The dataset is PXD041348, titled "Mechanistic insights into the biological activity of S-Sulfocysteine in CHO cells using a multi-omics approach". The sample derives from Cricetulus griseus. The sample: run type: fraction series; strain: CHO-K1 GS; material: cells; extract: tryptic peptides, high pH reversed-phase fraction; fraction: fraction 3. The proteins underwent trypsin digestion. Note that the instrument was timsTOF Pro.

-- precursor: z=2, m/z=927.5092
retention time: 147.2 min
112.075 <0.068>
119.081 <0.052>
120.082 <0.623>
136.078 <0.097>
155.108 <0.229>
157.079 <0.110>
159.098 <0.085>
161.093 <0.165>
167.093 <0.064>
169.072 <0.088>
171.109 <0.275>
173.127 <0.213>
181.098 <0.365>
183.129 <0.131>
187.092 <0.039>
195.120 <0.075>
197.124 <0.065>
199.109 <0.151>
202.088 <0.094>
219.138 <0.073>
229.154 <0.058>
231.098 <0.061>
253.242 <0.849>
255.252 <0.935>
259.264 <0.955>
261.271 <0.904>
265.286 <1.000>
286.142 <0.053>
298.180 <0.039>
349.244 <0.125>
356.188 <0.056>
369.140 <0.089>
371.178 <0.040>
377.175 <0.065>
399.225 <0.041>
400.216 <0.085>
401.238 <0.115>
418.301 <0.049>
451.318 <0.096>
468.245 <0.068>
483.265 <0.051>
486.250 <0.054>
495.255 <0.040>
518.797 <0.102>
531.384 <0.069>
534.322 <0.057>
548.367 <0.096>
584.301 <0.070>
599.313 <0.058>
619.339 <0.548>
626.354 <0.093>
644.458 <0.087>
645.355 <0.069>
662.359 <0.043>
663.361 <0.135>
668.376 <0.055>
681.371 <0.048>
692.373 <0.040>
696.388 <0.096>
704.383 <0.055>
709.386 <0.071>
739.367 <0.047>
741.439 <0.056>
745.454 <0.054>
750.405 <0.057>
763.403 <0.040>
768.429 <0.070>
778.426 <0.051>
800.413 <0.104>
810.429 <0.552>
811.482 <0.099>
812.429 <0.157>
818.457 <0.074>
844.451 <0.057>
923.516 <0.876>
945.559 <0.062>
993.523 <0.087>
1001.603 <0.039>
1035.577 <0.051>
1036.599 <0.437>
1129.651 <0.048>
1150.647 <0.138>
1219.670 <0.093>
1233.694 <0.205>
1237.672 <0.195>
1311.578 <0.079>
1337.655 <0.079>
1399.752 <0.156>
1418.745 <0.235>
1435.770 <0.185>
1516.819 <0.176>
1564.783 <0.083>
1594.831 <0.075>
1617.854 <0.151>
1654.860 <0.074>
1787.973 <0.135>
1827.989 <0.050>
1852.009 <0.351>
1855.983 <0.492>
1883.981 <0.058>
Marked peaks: 219.138 y2, 704.383 y7, 534.322 b2, 663.361 b3, 810.429 b4, 923.516 b5, 1036.599 b6, 1150.647 b7, 1237.672 b8, 1435.770 b10, 401.238 y4-H2O, 800.413 y8-H2O, 645.355 b3-H2O, 1219.670 b8-H2O, 1418.745 b10-NH3, 1516.819 b11-H2O, 1617.854 b12-H2O, 286.142 internal-SPT, 399.225 internal-PTVT, 120.082 imm F
Rank 1: [+304.2071]-TQEFILNSPTVTSI
Posterior probability: 99%
Runners-up: -
Formula: C77[13C]7H137N17[15N]2O27 | Error: -3.7 ppm | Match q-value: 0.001